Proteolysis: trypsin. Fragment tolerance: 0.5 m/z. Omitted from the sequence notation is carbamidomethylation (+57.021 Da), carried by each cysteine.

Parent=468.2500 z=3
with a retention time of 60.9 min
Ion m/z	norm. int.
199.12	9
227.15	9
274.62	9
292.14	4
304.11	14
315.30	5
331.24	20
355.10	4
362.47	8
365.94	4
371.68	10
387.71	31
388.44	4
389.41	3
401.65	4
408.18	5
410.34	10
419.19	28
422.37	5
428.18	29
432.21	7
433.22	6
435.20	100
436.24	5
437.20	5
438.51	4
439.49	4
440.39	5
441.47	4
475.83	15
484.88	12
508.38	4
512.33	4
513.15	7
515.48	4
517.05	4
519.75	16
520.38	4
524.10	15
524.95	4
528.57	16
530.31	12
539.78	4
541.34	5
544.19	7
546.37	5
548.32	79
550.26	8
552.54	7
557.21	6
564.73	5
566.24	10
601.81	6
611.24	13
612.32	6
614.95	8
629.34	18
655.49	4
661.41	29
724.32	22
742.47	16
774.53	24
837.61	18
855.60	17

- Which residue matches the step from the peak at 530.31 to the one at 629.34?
  The spacing of 99.03 matches valine (V), whose residue mass is 99.07.

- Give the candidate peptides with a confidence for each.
  EAASNGVLLLMER (prob. 99%)

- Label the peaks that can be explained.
  304.11 [y2], 315.30 [b7(2+)], 331.24 [a4 or y5(2+)], 371.68 [b8(2+)], 387.71 [y6(2+)], 435.20 [y3], 436.24 [y3 isotope], 475.83 [b10-18(2+)], 484.88 [b10(2+)], 530.31 [b6], 548.32 [y4], 550.26 [b11(2+)], 566.24 [y10(2+)], 614.95 [b12(2+)], 629.34 [b7], 661.41 [y5], 742.47 [b8], 774.53 [y6], 855.60 [b9 or y7-18]

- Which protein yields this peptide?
  Cerebellin-2 (Cbln2, Q8BGU2, Mus musculus), residues 182 to 194; number of other genes with the same peptide: 1.

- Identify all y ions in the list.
  y2, y3, y4, y5, y6 and y10.

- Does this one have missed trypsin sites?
  It has none.